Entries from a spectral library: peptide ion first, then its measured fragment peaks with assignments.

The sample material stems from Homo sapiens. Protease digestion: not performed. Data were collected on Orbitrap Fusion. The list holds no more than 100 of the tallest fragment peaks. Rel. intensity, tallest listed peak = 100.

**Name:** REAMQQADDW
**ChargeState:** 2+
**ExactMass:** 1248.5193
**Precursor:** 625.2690
m/z,rel. int.,ion
101.070,5.4,imm(Q)
104.053,1.3,imm(M)
112.087,1.1,imm(R-NH3)
129.066,1.1,
129.102,3.2,
132.852,1.0,
134.641,1.3,
134.647,1.5,
136.076,3.4,
143.045,1.5,
146.060,2.9,
147.173,1.2,
158.113,1.1,
159.092,23.7,imm(W)
171.149,8.6,
173.445,8.1,
185.288,1.5,
187.072,1.3,int(AD)
188.071,54.5,
199.144,5.4,
205.097,27.6,y1
212.453,1.2,
231.062,1.8,int(DD)
235.849,1.9,
240.098,3.7,
241.129,1.5,
256.288,1.5,
257.198,1.3,
258.818,1.1,
259.121,2.6,
264.629,1.4,
274.119,4.7,
274.729,1.5,
284.104,2.1,
285.087,3.3,
286.152,3.8,b2
302.098,2.3,int(ADD)
302.115,2.9,y2-H2O
308.647,5.1,b5++
315.131,1.4,int(QAD)
316.505,1.5,
316.586,3.0,
316.606,2.1,
317.162,2.2,
320.124,18.0,y2
329.196,1.6,a3
357.188,8.2,b3
417.137,2.6,y3-H2O
421.457,2.4,
421.491,1.9,
460.234,13.5,a4
488.228,35.1,b4
502.337,2.1,
505.256,5.7,
565.231,3.8,
588.294,14.5,a5
595.245,18.1,
599.263,2.7,b5-NH3
616.289,43.2,b5
633.314,3.5,
716.352,33.6,a6
727.324,3.7,b6-NH3
744.346,43.3,b6
787.390,33.4,a7
815.385,26.0,b7
841.401,2.5,
858.428,10.4,
879.266,3.2,
879.383,3.1,
888.517,14.8,
913.387,14.8,b8-NH3
930.411,56.6,b8
973.456,13.2,
996.395,2.6,
1028.414,18.8,b9-NH3
1045.439,100.0,b9
1051.577,19.3,
1248.647,6.4,
END
Posterior probability: 99%